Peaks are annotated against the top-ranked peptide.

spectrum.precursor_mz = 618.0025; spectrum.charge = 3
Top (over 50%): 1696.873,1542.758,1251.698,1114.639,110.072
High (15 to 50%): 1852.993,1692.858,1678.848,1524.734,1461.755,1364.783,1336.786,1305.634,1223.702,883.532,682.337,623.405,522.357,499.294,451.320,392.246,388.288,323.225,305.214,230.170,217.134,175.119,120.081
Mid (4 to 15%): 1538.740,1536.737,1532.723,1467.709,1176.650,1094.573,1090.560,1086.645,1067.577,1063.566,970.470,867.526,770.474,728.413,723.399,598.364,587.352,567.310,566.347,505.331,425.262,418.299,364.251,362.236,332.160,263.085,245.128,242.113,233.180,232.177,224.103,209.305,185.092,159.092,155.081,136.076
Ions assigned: 175.119 -> y(1), 883.532 -> y(4), 392.246 -> b(1), 723.399 -> b(4), 364.251 -> a(1), 120.081 -> imm F, 305.214 -> whole tag
Candidate sequences:
* [TMTpro]-SPFSMDEFK[TMTpro]R (very likely, 90%)
Explained intensity: 11%
Bonds covered: 4 of 9
Taxon: Python bivittatus
Residues the ladder does not order: P2-S4, M5-D6, E7-K9

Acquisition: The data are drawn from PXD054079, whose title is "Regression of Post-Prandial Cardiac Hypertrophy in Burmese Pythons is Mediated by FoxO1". Sample species: Python bivittatus. Proteins were digested with trypsin. Instrument | Q Exactive HF-X. The software merged each recognised isotope cluster into one peak at charge 1.